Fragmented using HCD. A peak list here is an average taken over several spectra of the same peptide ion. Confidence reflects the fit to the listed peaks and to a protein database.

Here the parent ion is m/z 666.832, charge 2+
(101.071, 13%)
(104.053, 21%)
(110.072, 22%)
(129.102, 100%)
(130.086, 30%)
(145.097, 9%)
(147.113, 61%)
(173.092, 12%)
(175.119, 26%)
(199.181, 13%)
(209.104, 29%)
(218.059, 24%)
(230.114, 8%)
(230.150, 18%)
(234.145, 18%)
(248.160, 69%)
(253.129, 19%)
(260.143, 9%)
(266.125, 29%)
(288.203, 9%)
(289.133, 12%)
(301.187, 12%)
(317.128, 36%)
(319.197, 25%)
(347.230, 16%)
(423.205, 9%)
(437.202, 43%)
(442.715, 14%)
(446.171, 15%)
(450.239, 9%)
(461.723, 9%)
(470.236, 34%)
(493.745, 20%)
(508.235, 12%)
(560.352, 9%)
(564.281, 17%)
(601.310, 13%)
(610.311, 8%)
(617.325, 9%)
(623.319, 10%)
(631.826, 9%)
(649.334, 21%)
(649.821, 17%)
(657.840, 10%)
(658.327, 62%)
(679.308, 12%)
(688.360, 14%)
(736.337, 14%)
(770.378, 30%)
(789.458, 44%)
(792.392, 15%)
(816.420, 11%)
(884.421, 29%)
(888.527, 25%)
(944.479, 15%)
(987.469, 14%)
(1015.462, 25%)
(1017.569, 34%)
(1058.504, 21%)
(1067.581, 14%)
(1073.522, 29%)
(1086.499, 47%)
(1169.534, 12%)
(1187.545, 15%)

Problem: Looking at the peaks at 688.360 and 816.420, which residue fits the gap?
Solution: The gap is 128.060, which matches glutamine (Q), residue mass 128.059.

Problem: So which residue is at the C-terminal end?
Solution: Arginine, R.

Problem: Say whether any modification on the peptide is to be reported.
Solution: No, none to report.

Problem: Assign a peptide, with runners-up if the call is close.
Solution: MKEQQAAEELR - confident

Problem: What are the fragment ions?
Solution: 175.119 -> y1 +R, 288.203 -> y2 +L, 617.325 -> y5 +AEE, 688.360 -> y6 +A, 816.420 -> y7 +Q, 944.479 -> y8 +Q, 1073.522 -> y9 +E, 601.310 -> y10++ +K, 260.143 -> b2 +MK, 101.071 -> imm(Q), 104.053 -> imm(M)

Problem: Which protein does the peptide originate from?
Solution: Tol-Pal system protein TolA (tolA, P19934), residues 83 to 93.

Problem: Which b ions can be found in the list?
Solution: b2.

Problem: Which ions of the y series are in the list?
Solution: y1, y2, y5, y6, y7, y8, y9 and y10.

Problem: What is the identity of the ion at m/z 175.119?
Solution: Peak m/z 175.119 -> y1: the last residue (R), charge 1+.